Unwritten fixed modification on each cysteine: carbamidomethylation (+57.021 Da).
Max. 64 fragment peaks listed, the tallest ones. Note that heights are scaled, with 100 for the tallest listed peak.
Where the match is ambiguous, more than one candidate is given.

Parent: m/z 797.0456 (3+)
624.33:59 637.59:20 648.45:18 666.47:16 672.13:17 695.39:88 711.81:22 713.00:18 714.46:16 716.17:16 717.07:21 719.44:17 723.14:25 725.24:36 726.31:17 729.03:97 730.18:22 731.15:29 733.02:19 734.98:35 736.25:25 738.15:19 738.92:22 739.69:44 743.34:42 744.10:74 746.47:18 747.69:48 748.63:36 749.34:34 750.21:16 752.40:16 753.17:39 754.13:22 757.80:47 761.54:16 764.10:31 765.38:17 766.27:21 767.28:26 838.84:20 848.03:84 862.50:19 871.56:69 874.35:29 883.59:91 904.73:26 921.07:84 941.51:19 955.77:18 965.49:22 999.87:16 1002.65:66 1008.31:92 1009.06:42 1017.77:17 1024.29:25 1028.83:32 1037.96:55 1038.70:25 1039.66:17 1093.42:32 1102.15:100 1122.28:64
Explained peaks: 624.33 (y5), 695.39 (y6), 941.51 (y8), 871.56 (y16^2), 921.07 (y17^2), 1002.65 (y18^2), 1037.96 (y19^2), 1102.15 (y20^2), 648.45 (b6), 965.49 (b9), 725.24 (b14^2), 848.03 (b16^2), 883.59 (b17^2), 1008.31 (b19^2), 1122.28 (b21^2)
Peptide call: SVQAYVMGEHGDSSFVAYSNIK
Confidence: very high, 99%
Molecular formula: C105H157N27O35S | Mass error: +3.9 ppm | Bonds covered: 11 of 21 | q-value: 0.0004 | From protein: L-lactate dehydrogenase (ldh, P0C0J2) | Position in protein: 167-188 | Species: Mesomycoplasma hyopneumoniae | Specificity: one end was not made by the enzyme | Order taken from the database: S1-V2, M7-E9, H10-S14, F15-V16, Y18-S19, N20-I21

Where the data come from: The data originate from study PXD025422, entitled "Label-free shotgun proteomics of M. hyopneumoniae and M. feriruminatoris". Species in the dataset: Mesomycoplasma hyopneumoniae 232 and Mycoplasma feriruminatoris. Sample conditions: strain: 232; material: cells; medium: Hayflick medium without glucose with 0.5% sodium pyruvate; time: 48 h growth. Protease used: trypsin. Instrument used: LTQ Orbitrap Velos. Fragmentation used: CID. The fragment scans are low resolution (about ±0.5 m/z).